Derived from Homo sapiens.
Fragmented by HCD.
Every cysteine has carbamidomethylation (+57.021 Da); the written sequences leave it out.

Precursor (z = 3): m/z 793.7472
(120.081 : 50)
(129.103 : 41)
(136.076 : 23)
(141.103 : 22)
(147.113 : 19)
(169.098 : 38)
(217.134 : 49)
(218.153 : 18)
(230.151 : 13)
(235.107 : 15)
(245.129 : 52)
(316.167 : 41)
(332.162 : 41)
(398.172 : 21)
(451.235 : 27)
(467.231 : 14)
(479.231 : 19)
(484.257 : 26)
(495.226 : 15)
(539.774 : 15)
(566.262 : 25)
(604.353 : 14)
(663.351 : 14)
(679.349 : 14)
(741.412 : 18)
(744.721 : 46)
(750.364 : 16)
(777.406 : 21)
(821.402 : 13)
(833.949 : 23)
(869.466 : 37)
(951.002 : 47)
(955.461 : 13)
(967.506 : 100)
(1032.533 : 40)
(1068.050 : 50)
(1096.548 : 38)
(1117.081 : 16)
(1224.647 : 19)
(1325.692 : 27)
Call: FPAYYAIEVTKEPEHMAALAK - high
PTMs: none
Calculated mass: 2378.1981 Da
Share of listed intensity explained: 95%
Organism: Homo sapiens
Residues whose order the peaks leave open: P13-E14, M16-L19
Explained peaks:
* 120.081 = immonium F
* 129.103 = y1-H2O
* 136.076 = immonium Y
* 141.103 = internal PA-CO
* 147.113 = y1
* 169.098 = internal PA
* 217.134 = a2
* 218.153 = y2
* 230.151 = internal TK
* 235.107 = internal AY
* 245.129 = b2
* 316.167 = b3
* 332.162 = internal PAY
* 398.172 = internal AYY
* 451.235 = a4
* 479.231 = b4
* 484.257 = y9(2+)
* 495.226 = internal PAYY
* 539.774 = y10-H2O(2+)
* 566.262 = internal PAYYA
* 604.353 = y6
* 663.351 = y12(2+)
* 679.349 = internal PAYYAI
* 741.412 = y7
* 744.721 = y20(3+)
* 777.406 = y14(2+)
* 833.949 = y15(2+)
* 869.466 = y16(2+)
* 951.002 = y17(2+)
* 955.461 = b8
* 967.506 = y9
* 1032.533 = y18(2+)
* 1068.050 = y19(2+)
* 1096.548 = y10
* 1224.647 = y11
* 1325.692 = y12